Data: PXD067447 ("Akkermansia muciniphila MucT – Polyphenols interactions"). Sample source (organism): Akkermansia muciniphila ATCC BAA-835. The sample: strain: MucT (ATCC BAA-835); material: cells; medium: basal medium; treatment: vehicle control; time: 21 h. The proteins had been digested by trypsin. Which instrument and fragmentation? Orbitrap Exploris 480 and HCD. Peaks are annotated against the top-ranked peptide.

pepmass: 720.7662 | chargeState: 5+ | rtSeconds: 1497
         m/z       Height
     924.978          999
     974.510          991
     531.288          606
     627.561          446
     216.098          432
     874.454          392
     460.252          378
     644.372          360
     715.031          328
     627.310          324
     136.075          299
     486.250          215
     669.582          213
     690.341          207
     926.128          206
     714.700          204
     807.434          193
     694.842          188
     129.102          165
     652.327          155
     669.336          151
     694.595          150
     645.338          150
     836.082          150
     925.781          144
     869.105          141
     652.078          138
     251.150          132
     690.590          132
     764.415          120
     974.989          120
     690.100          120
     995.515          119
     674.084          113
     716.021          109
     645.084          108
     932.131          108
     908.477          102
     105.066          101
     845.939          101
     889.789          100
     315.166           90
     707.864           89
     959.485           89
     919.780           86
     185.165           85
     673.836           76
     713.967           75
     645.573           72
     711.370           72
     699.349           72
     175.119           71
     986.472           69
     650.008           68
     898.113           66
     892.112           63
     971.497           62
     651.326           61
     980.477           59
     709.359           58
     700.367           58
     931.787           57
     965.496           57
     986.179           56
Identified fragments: 175.119 = y1, 460.252 = y4, 531.288 = y5, 644.372 = y6, 807.434 = y7, 908.477 = y8, 995.515 = y9, 251.150 = b2, 700.367 = b14^2, 836.082 = b24^3, 869.105 = b25^3, 898.113 = b26^3, 931.787 = b27^3, 315.166 = int GSIG, 136.075 = imm. Y
Candidate: LHDKGSIGIGGHINPVDRQSGHDDVSTYLAGVER - very likely
PTMs: none; Explained intensity: 24%; Cleavages seen: 10 of 33